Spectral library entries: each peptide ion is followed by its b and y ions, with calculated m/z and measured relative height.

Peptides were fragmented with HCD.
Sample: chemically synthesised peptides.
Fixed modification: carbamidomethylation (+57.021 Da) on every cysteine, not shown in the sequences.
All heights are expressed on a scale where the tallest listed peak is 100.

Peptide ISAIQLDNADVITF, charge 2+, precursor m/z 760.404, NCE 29
166.086 27 y(1)
201.123 5 b(2)
267.134 100 y(2)
272.160 15 b(3)
380.218 5 y(3)
385.245 10 b(4)
513.303 14 b(5)
626.387 7 b(6)
741.414 9 b(7)
855.457 8 b(8)
926.494 7 b(9)
1041.521 43 b(10)
1140.589 25 b(11)
1253.674 9 b(12)

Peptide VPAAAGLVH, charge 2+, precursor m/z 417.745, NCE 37
156.077 100 y(1)
197.128 9 b(2)
255.145 32 y(2)
268.166 4 b(3)
339.203 4 b(4)
410.240 3 b(5)
425.251 10 y(4)
467.261 1 b(6)
496.288 10 y(5)
567.325 20 y(6)
580.345 2 b(7)
638.362 23 y(7)

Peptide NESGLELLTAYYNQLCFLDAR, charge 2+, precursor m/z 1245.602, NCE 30
175.119 16 y(1)
244.093 23 b(2)
246.156 78 y(2)
331.125 9 b(3)
361.183 23 y(3)
388.146 12 b(4)
474.267 12 y(4)
501.230 17 b(5)
621.336 19 y(5)
630.273 30 b(6)
743.357 28 b(7)
781.366 46 y(6)
856.441 14 b(8)
894.450 23 y(7)
957.489 8 b(9)
1022.509 18 y(8)
1028.526 8 b(10)
1136.552 50 y(9)
1191.589 3 b(11)
1299.615 77 y(10)
1462.678 100 y(11)
1533.715 68 y(12)
1634.763 89 y(13)
1747.847 31 y(14)
1860.931 10 y(15)
1989.974 3 y(16)

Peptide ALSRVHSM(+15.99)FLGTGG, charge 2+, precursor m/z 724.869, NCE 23
234.108 9 y(3)
291.130 10 y(4)
404.214 13 y(5)
428.262 7 b(4)
449.732 7 b(8)(2+)
523.266 61 b(9)(2+)
551.282 13 y(6)
579.808 100 b(10)(2+)
608.319 73 b(11)(2+)
632.809 7 y(12)(2+)
658.843 75 b(12)(2+)
664.389 37 b(6)
687.353 31 b(13)(2+)
751.421 12 b(7)
785.350 12 y(8)
898.456 18 b(8)
922.409 13 y(9)
1045.525 13 b(9)
1158.609 16 b(10)

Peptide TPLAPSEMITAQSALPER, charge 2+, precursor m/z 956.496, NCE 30
175.119 13 y(1)
199.108 21 b(2)
312.192 64 b(3)
383.229 56 b(4)
401.214 35 y(3)
514.298 7 y(4)
585.336 3 y(5)
672.367 13 y(6)
765.385 7 y(14)(2+)
800.426 11 y(7)
800.904 3 y(15)(2+)
871.463 13 y(8)
972.511 43 y(9)
1085.595 19 y(10)
1216.635 17 y(11)
1345.678 8 y(12)
1432.710 10 y(13)
1529.763 100 y(14)
1600.800 16 y(15)

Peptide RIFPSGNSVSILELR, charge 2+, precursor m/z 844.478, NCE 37
175.119 87 y(1)
270.192 10 b(2)
288.203 100 y(2)
417.261 24 b(3)
430.225 13 b(8)(2+)
479.759 4 b(9)(2+)
523.275 10 b(10)(2+)
530.330 5 y(4)
601.346 5 b(5)
636.359 10 b(12)(2+)
643.414 4 y(5)
658.367 3 b(6)
709.886 10 y(13)(2+)
730.446 13 y(6)
772.410 9 b(7)
859.442 21 b(8)
916.546 10 y(8)
958.510 11 b(9)
1045.542 24 b(10)
1087.611 11 y(10)
1158.627 21 b(11)
1174.643 18 y(11)
1271.695 68 y(12)
1400.753 47 b(13)
1418.764 22 y(13)
1513.837 6 b(14)
1531.848 11 y(14)

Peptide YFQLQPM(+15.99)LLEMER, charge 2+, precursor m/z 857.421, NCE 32
175.119 17 y(1)
311.139 26 b(2)
435.202 14 y(3)
439.198 74 b(3)
517.754 9 y(8)(2+)
552.282 14 b(4)
564.245 9 y(4)
677.329 11 y(5)
790.413 8 y(6)
937.448 3 y(7)
1034.501 100 y(8)
1162.559 25 y(9)
1275.644 17 y(10)
1403.702 3 y(11)

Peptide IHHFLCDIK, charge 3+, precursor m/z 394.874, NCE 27
147.113 50 y(1)
251.150 14 b(2)
260.197 87 y(2)
268.142 4 b(4)(2+)
324.684 11 b(5)(2+)
375.224 7 y(3)
388.209 42 b(3)
404.700 7 b(6)(2+)
462.213 34 b(7)(2+)
466.737 27 y(7)(2+)
535.266 100 y(8)(2+)
648.339 26 y(5)
795.407 21 y(6)
923.419 12 b(7)
932.466 8 y(7)

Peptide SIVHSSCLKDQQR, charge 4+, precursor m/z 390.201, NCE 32
175.119 57 y(1)
201.123 15 b(2)
303.178 16 y(2)
337.683 12 y(5)(2+)
338.180 5 b(9)(3+)
394.225 8 y(6)(2+)
420.203 97 y(10)(3+)
431.236 56 y(3)
453.226 8 y(11)(3+)
474.240 23 y(7)(2+)
517.756 26 y(8)(2+)
546.263 93 y(4)
561.272 100 y(9)(2+)
629.802 34 y(10)(2+)
674.358 46 y(5)
787.442 18 y(6)
947.473 5 y(7)
1034.505 9 y(8)
1121.537 10 y(9)

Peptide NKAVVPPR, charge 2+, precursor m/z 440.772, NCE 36
175.119 28 y(1)
243.145 15 b(2)
272.172 5 y(2)
314.182 14 b(3)
369.224 46 y(3)
413.251 3 b(4)
468.293 29 y(4)
567.361 59 y(5)
638.398 100 y(6)

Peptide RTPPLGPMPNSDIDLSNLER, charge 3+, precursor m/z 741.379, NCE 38
175.119 19 y(1)
226.634 3 b(4)(2+)
258.156 10 b(2)
283.176 1 b(5)(2+)
304.162 4 y(2)
311.687 8 b(6)(2+)
355.209 1 b(3)
360.214 7 b(7)(2+)
417.246 4 y(3)
531.289 8 y(4)
565.346 10 b(5)
618.321 30 y(5)
622.367 100 b(6)
686.839 5 y(12)(2+)
719.420 5 b(7)
731.405 46 y(6)
846.432 50 y(7)
850.460 51 b(8)
959.516 26 y(8)
1061.556 3 b(10)
1074.543 12 y(9)
1161.575 18 y(10)
1263.615 10 b(12)
1275.618 11 y(11)
1372.670 19 y(12)

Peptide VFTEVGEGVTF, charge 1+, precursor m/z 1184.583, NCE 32
247.144 38 b(2)
267.134 40 y(2)
348.192 37 b(3)
477.234 100 b(4)
576.303 25 b(5)
609.288 10 y(6)
633.324 15 b(6)
708.356 10 y(7)
762.367 16 b(7)
819.388 40 b(8)
918.457 7 b(9)

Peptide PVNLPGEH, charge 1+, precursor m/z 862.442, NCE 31
156.077 34 y(1)
197.128 6 b(2)
285.119 5 y(2)
311.171 40 b(3)
342.141 5 y(3)
424.255 11 b(4)
439.194 100 y(4)
521.308 3 b(5)
552.278 10 y(5)
666.321 5 y(6)
707.372 7 b(7)
765.389 1 y(7)

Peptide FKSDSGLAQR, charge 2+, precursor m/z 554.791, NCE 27
175.119 3 y(1)
276.171 38 b(2)
363.203 5 b(3)
374.215 3 y(3)
478.230 6 b(4)
481.257 30 y(9)(2+)
544.320 8 y(5)
565.262 2 b(5)
631.352 17 y(6)
746.379 13 y(7)
833.411 100 y(8)